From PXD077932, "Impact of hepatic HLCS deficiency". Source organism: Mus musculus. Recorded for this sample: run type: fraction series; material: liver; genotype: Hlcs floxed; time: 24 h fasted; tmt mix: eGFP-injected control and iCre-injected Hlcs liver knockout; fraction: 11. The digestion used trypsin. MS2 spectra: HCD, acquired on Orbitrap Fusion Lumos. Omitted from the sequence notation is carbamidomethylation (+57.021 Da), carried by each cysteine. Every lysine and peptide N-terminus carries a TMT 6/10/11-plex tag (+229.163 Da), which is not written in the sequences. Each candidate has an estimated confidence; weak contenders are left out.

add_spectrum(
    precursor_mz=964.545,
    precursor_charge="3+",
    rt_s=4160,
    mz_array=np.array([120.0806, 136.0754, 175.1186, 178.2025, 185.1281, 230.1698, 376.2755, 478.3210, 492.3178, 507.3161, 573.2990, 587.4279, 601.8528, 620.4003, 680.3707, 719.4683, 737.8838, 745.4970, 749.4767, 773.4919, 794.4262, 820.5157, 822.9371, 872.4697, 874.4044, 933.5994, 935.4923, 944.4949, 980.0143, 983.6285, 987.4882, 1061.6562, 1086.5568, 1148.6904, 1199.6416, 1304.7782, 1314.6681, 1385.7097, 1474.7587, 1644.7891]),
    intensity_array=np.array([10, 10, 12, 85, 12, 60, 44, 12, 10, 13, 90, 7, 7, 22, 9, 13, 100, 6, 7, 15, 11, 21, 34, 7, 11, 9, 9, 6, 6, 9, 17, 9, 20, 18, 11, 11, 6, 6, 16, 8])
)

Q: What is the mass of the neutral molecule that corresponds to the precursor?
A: The m/z less the proton mass (1.00728), all multiplied by 3, is 2890.613 Da.

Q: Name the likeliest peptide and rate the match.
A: KGEPISCEDLGVSGALTVLMK (0.99)

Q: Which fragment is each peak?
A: 737.8838 b9(2+), 230.1698 whole tag, 376.2755 y1, 822.9371 b11(2+), 620.4003 y3, 820.5157 y5, 1148.6904 y9, 1474.7587 b9, 773.4919 b3, 507.3161 y2, 719.4683 y4, 185.1281 int(AL), 794.4262 b10(2+), 1304.7782 y11, 492.3178 b5(2+), 1061.6562 y8, 983.6285 b5, 935.4923 b14-18(2+), 680.3707 b8(2+), 933.5994 y6, 872.4697 b12(2+), 587.4279 b1, 944.4949 b14(2+), 745.4970 a3, 980.0143 b15(2+)

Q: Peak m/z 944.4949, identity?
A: m/z 944.4949, ion b14(2+), the first 14 residues (KGEPISCEDLGVSG), charge 2+.

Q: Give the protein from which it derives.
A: C-1-tetrahydrofolate synthase, cytoplasmic (Mthfd1, Q922D8), residues 596 to 616.

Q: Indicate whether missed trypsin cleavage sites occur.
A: missed=1; after K1.